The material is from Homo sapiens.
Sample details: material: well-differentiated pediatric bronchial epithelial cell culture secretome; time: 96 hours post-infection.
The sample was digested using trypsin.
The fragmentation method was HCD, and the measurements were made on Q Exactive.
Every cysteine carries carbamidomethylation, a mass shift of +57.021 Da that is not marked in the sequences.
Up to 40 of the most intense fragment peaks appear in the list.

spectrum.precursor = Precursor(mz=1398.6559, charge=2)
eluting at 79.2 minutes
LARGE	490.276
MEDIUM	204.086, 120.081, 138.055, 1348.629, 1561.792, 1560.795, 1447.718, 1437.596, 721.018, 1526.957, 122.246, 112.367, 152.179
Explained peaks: 490.276 = y4 | 1348.629 = y13 | 1447.718 = y14 +V | 1560.795 = y15 +L | 120.081 = immonium F | 1561.792 = y15 iso1
Candidate: FDFMGTCTYLLVGSCGQNAALPAFR
How sure: 0.60
Neutral mass: 2795.297 Da